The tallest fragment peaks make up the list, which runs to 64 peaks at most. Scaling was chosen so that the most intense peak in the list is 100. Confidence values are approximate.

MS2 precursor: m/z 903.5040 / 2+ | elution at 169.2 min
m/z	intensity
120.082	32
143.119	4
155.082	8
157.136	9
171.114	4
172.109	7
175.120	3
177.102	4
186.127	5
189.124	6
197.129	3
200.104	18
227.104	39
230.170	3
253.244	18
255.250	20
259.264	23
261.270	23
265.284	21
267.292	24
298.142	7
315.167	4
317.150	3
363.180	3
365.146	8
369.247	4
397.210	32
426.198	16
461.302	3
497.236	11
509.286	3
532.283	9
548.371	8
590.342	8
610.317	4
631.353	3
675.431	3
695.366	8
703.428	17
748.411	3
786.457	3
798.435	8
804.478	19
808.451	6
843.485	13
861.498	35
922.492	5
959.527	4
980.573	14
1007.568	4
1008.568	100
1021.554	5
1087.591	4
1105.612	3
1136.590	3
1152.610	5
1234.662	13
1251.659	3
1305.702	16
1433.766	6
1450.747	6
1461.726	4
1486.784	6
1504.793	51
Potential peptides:
- [+304.2071]-GVEITGFPEAQALGL 99%
Calculated mass: 1804.9896 Da
Precursor mass error: +2.2 ppm
Intensity explained: 60%
Backbone bonds with an ion: 12 of 14
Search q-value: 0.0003
Neutral mass: 1804.993 Da
Order taken from the database: G1-V2, G14-L15
Peaks accounted for: F immonium (120.082) | y2-18 (171.114) | AQ-28 internal (172.109) | y2 (189.124) | AQ internal (200.104) | PE internal (227.104) | PEA internal (298.142) | PEAQ internal (426.198) | b2 (461.302) | PEAQA internal (497.236) | b3 (590.342) | PEAQAL internal (610.317) | a4 (675.431) | b4 (703.428) | b5-18 (786.457) | y8 (798.435) | b5 (804.478) | b6-18 (843.485) | b6 (861.498) | a7 (980.573) | b7 (1008.568) | b8 (1105.612) | b9 (1234.662) | b10 (1305.702) | b11 (1433.766) | b12-18 (1486.784) | b12 (1504.793)

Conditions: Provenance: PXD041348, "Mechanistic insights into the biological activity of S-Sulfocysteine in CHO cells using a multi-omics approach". organism=Cricetulus griseus. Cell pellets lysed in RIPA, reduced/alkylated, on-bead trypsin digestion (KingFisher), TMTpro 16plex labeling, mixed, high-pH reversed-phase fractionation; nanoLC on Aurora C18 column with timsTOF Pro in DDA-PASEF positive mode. Sample details: run type: fraction series; strain: CHO-K1 GS; material: cells; extract: tryptic peptides, high pH reversed-phase fraction; fraction: fraction 3. Digestion protease: trypsin. The peptides were measured on timsTOF Pro.